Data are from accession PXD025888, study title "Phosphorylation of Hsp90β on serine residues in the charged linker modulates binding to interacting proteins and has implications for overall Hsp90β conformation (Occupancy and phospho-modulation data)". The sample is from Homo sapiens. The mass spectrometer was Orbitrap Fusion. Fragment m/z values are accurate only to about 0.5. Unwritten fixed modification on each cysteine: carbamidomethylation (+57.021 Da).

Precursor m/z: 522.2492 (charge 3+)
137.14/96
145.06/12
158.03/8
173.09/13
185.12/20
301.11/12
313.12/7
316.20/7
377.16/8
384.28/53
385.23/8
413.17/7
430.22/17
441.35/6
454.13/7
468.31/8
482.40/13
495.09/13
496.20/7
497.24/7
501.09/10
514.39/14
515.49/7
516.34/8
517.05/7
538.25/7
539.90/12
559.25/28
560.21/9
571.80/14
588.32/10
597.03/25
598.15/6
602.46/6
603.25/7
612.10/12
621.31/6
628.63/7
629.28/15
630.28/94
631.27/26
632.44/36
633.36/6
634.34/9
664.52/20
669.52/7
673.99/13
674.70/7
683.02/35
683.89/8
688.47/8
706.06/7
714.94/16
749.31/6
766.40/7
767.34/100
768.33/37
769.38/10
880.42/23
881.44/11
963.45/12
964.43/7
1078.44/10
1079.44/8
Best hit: K[+8.0142]TANDM[+15.9949]IHAENMR[+10.0083], probability 0.99
Modifications: a heavy SILAC label on K1, oxidation on M6 and a heavy SILAC label on R13
Calculated mass: 1563.7253 Da
Error: +0.3 ppm
Share of listed intensity explained: 49%
Bonds covered: 11 of 12
Organism: Homo sapiens
Order not shown by the fragments: A3-N4
Ion assignments:
137.14/96 = n/a
145.06/12 = n/a
158.03/8 = n/a
173.09/13 = n/a
185.12/20 = y1
301.11/12 = n/a
313.12/7 = n/a
316.20/7 = y2
377.16/8 = n/a
384.28/53 = y6^2+
385.23/8 = n/a
413.17/7 = y3-17
430.22/17 = y3
441.35/6 = n/a
454.13/7 = n/a
468.31/8 = b8^2+
482.40/13 = n/a
495.09/13 = n/a
496.20/7 = n/a
497.24/7 = n/a
501.09/10 = n/a
514.39/14 = y8^2+
515.49/7 = n/a
516.34/8 = parent-18^3+
517.05/7 = n/a
538.25/7 = b5
539.90/12 = n/a
559.25/28 = y4
560.21/9 = y4 13C
571.80/14 = y9^2+
588.32/10 = n/a
597.03/25 = n/a
598.15/6 = n/a
602.46/6 = n/a
603.25/7 = n/a
612.10/12 = n/a
621.31/6 = n/a
628.63/7 = n/a
629.28/15 = n/a
630.28/94 = y5
631.27/26 = y5 13C
632.44/36 = n/a
633.36/6 = n/a
634.34/9 = n/a
664.52/20 = y11^2+
669.52/7 = n/a
673.99/13 = n/a
674.70/7 = n/a
683.02/35 = n/a
683.89/8 = n/a
688.47/8 = n/a
706.06/7 = n/a
714.94/16 = y12^2+
749.31/6 = y6-18
766.40/7 = n/a
767.34/100 = y6
768.33/37 = y6 13C
769.38/10 = n/a
880.42/23 = y7
881.44/11 = y7 13C
963.45/12 = n/a
964.43/7 = n/a
1078.44/10 = n/a
1079.44/8 = n/a